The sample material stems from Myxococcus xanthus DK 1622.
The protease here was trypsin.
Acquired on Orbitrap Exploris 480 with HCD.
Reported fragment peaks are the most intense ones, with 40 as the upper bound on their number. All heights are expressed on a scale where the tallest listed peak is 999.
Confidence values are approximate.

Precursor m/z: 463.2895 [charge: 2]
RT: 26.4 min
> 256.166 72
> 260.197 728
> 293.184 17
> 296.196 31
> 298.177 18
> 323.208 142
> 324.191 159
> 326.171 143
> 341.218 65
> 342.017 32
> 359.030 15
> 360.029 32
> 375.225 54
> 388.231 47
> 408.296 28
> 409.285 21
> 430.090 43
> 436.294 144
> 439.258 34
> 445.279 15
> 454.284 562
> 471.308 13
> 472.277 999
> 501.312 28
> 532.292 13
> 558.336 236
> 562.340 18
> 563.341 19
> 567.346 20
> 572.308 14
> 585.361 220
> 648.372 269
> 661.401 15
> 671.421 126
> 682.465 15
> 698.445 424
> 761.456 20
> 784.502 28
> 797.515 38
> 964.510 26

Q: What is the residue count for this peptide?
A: Residue count: 8.

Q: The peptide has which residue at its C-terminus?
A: Lysine (K).

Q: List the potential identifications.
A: {"QVLLPDLK": "99%"}

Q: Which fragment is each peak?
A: y2 260.197, y3 375.225, y4 472.277, y5 585.361, y5++ 293.184, y6 698.445, y7 797.515, b3 341.218, y5-H2O 567.346, b3-H2O 323.208, b3-NH3 324.191, b4-H2O 436.294, b6-H2O 648.372, b7-H2O 761.456, p-H2O++ 454.284, int LPD 326.171, int LLPD 439.258